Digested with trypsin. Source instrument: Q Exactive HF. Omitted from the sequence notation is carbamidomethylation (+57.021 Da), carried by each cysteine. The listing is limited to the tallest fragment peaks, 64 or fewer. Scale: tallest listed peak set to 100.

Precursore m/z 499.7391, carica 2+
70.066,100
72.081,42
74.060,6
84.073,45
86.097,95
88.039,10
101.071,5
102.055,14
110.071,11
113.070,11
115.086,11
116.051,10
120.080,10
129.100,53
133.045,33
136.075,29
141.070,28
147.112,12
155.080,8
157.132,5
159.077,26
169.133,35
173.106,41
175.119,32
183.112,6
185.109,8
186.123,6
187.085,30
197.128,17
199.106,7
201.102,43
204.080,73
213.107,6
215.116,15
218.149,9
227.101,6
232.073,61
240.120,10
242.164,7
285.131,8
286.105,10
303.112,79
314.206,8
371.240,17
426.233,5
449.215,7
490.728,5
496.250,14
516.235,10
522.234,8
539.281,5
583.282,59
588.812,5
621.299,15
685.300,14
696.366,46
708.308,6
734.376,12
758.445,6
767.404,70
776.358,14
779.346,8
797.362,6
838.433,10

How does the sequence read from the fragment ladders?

The uncharged mass of the precursor at m/z 499.7391 (2+) is 997.464 Da.

y series, C-terminal residue first, counted from water plus a proton (19.018):
y1 175.119: +156.101 = R
y 496.250: +321.131 = unidentified residues
y 583.282: +87.032 = S
y 696.366: +113.084 = L/I
y 767.404: +71.038 = A
y 838.433: +71.029 = A
Gap between the last y ion and the whole peptide (MH+): 160.04 = C(+57.02)

Stepping through the b ions from the N-terminus, beginning from a proton (1.007):
b2 232.073: +231.066 = possibly A + C(+57.02) (order not shown)
b3 303.112: +71.039 = A

Reading, N- to C-terminus: CAALS(321.131 Da)R (unresolved stretches are given as masses). Each L may be isoleucine.

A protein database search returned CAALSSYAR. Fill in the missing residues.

SYA weighs 321.132, for the gap of 321.131.
The peptide's calculated mass is 997.465 Da.

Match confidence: 99%
Identified fragments: 175.119 y1; 496.250 y4; 583.282 y5; 696.366 y6; 767.404 y7; 838.433 y8; 232.073 b2; 303.112 b3; 133.045 a1; 204.080 a2; 86.097 immonium L/I; 136.075 immonium Y